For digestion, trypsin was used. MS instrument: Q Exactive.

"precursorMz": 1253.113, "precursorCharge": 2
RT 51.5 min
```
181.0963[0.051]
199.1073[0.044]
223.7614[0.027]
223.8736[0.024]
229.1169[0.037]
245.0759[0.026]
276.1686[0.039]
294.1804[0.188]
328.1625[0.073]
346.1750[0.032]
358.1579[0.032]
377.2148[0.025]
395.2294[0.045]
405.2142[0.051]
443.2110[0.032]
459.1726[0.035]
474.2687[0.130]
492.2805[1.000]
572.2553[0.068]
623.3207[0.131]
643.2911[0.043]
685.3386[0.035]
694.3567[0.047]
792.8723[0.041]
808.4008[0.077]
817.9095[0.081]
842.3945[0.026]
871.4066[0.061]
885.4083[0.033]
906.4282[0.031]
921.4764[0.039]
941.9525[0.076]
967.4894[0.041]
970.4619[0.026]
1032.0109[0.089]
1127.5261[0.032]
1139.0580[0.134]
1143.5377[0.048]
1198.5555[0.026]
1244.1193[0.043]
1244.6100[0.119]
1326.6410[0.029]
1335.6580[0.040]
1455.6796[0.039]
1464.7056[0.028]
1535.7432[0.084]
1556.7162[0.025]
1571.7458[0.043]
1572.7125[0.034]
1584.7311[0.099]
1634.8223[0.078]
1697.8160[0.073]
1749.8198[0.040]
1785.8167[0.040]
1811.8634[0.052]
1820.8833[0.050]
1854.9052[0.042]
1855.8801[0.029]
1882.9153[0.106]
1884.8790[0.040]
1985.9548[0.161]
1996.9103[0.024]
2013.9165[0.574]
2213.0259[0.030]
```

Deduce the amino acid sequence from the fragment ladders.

Converting the precursor at m/z 1253.113 (2+) to neutral mass gives 2504.211 Da.

Start at 19.018 (water plus a proton) and follow the y series from the C-terminus:
y2 294.1804: +275.1626 = a gap that fits F + K (order open)
y3 395.2294: +101.0490 = T
y4 492.2805: +97.0511 = P
y5 623.3207: +131.0402 = M
y6 694.3567: +71.0360 = A
y7 808.4008: +114.0441 = N
y8 921.4764: +113.0756 = L/I
y 1335.6580: +414.1816 = an unread stretch
y 1464.7056: +129.0476 = E
y 1535.7432: +71.0376 = A
y 1634.8223: +99.0791 = V
y 1820.8833: +186.0610 = a gap that fits W, or A + D, or E + G (order open)
From the final y ion to the full peptide (MH+): 684.34 = an unread stretch

Starting from a proton (1.007), the b series reads from the N-terminus:
b2 229.1169: +228.1096 = a gap that fits D + L/I, or E + V, or M + P (order open)
b4 443.2110: +214.0941 = a gap that fits D + V (order open)
b5 572.2553: +129.0443 = E
b6 685.3386: +113.0833 = L/I
b 871.4066: +186.0680 = a gap that fits W, or A + D, or E + G (order open)
b 970.4619: +99.0553 = V
b 1326.6410: +356.1791 = an unread stretch
b 1455.6796: +129.0386 = E
b 1584.7311: +129.0515 = E
b 1697.8160: +113.0849 = L/I
b 1811.8634: +114.0474 = N
b 1882.9153: +71.0519 = A

The complement of y 1335.6580 lies 156.07 from b 1326.6410: R

That gives <gap 228.1096><gap 214.0941>EL<gap 186.0680>VAEREELNAMPT<gap 275.1626>; these steps do not settle the rest. Mass does not tell L from I, so L stands for either.

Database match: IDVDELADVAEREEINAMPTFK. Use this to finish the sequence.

228.1096: ID, 228.111 by calculation
214.0941: VD, 214.095 by calculation
186.0680: AD, 186.064 by calculation
275.1626: FK, 275.163 by calculation
The peptide's calculated mass is 2504.210 Da.

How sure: very strong, 99%
Identified fragments: y2 at 294.1804, y3 at 395.2294, y4 at 492.2805, y5 at 623.3207, y6 at 694.3567, y7 at 808.4008, y8 at 921.4764, y11 at 1335.6580, y12 at 1464.7056, y13 at 1535.7432, y14 at 1634.8223, y14 2+ at 817.9095, y15 at 1749.8198, y16 at 1820.8833, y17 2+ at 967.4894, y18 2+ at 1032.0109, y20 2+ at 1139.0580, b2 at 229.1169, b4 at 443.2110, b5 at 572.2553, b6 at 685.3386, b8 at 871.4066, b9 at 970.4619, b12 at 1326.6410, b13 at 1455.6796, b14 at 1584.7311, b14 2+ at 792.8723, b15 at 1697.8160, b16 at 1811.8634, b16 2+ at 906.4282, b17 at 1882.9153, b17 2+ at 941.9525, b18 at 2013.9165, y2-H2O at 276.1686, y3-H2O at 377.2148, y4-H2O at 474.2687, b18-NH3 at 1996.9103, a17 at 1854.9052, a18 at 1985.9548, prec-H2O 2+ at 1244.1193, prec-NH3 2+ at 1244.6100, internal PT-H2O at 181.0963, internal PT at 199.1073, internal DE at 245.0759, internal PTF-H2O at 328.1625, internal PTF at 346.1750, internal DEL at 358.1579, internal DVDE at 459.1726